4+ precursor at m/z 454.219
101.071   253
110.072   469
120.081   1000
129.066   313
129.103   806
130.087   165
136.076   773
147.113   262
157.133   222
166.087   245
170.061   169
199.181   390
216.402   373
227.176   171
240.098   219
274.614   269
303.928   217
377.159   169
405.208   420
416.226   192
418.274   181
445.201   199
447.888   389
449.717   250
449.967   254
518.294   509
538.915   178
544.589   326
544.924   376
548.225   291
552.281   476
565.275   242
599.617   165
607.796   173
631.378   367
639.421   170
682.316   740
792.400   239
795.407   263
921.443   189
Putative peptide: QQHGEANKENIRQDF
Conf.: probable, 90%
Modifications: none | Bonds covered: 4 of 14 | Protein: Pre-mRNA-splicing factor SPF27 (Bcas2, Q9D287) | Residues: 211-225 | Species: Mus musculus | Measured neutral mass: 1812.847 Da
Ion assignments:
  166.087 y1
  565.275 y4
  792.400 y6
  921.443 y7
  240.098 b2-NH3
  377.159 b3-NH3
  101.071 a1
  449.717 precursor-H2O⁴⁺
  449.967 precursor-NH3⁴⁺
  110.072 imm H
  120.081 imm F

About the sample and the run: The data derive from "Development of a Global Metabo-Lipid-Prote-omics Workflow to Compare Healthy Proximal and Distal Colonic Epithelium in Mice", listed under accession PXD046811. The biological source of the sample is Mus musculus. Sample conditions: genotype: wild type; health: healthy. Digested with trypsin. Acquired on Q Exactive HF-X with HCD.